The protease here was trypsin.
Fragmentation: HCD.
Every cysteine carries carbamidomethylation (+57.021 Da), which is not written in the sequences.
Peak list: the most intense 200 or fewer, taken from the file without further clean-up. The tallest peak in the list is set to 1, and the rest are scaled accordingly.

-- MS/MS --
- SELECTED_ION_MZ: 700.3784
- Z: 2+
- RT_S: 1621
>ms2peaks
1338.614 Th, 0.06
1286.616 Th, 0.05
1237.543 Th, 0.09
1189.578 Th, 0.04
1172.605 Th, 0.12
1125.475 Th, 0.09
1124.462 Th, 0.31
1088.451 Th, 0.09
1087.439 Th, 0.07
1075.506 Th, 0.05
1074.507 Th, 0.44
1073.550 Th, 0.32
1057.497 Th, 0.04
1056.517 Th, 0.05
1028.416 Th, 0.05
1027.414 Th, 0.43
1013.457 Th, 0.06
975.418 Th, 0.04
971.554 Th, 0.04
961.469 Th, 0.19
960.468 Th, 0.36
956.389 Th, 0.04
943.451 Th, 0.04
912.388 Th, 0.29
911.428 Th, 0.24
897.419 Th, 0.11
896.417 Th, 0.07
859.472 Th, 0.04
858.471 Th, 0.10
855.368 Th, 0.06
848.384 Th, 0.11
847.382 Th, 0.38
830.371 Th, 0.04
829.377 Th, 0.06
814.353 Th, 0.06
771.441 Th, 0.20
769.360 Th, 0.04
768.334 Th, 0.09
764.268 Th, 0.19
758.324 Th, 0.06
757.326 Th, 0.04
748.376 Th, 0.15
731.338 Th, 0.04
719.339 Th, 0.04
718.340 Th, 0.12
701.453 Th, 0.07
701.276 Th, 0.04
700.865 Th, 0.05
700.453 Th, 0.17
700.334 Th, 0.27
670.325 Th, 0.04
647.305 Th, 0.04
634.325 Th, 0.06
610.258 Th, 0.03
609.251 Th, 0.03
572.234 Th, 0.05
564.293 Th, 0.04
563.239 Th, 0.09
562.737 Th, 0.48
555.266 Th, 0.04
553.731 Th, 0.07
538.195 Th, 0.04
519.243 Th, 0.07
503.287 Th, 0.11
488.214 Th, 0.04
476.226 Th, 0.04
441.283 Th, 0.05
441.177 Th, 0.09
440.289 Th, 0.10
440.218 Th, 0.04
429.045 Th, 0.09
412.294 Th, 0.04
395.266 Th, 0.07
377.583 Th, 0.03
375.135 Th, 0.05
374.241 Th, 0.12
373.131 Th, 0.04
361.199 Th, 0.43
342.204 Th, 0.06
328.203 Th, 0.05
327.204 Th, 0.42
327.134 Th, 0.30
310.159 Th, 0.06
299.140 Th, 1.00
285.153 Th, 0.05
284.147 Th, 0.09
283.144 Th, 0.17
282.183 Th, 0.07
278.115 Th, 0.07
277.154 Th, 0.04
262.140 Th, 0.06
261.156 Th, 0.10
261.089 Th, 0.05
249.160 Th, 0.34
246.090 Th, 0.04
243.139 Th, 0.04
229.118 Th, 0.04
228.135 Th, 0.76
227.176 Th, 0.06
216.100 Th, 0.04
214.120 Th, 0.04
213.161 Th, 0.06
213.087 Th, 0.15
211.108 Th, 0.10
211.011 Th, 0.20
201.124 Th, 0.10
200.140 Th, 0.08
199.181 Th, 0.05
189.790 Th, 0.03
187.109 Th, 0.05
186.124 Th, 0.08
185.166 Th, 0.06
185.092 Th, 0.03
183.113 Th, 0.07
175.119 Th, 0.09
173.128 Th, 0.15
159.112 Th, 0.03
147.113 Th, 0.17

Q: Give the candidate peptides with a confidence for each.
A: INVLIEAQNEEK 99%

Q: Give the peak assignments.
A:
y1	147.113
y4	519.243
y5	647.305
y6	718.340
y7	847.382
y8	960.468
y9	1073.550
b2	228.135
b3	327.204
b4	440.289
y7-H2O	829.377
y9-NH3	1056.517
b2-NH3	211.108
a2	200.140
a4	412.294
y6 iso1	719.339
y7 iso1	848.384
y8 iso1	961.469